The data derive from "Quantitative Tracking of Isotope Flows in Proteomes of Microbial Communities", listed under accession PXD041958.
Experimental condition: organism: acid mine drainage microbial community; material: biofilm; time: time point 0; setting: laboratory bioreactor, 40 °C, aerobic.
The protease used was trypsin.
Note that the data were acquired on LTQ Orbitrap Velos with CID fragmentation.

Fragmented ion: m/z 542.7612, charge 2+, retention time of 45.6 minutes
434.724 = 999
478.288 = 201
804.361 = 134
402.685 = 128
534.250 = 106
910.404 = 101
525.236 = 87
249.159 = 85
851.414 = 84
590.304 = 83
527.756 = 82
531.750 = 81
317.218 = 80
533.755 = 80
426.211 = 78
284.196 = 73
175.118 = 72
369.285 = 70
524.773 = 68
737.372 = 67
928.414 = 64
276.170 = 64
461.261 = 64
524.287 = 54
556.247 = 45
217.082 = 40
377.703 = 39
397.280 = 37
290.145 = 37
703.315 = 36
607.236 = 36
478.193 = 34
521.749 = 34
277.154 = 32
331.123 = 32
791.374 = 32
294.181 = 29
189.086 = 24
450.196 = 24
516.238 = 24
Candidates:
1. SENFEFRR: 0.98
Error: -1.8 ppm; Intensity explained: 61%; Backbone bonds with an ion: 5 of 7; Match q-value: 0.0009; Precursor neutral mass: 1083.508 Da
Annotated peaks: [(175.118, "y1"), (478.288, "y3"), (377.703, "y5^2"), (434.724, "y6^2"), (217.082, "b2"), (331.123, "b3"), (478.193, "b4"), (607.236, "b5"), (910.404, "b7"), (461.261, "y3-NH3"), (590.304, "y4-NH3"), (737.372, "y5-NH3"), (851.414, "y6-NH3"), (426.211, "y6-NH3^2"), (189.086, "a2"), (450.196, "a4"), (533.755, "prec-H2O^2"), (534.250, "prec-NH3^2")]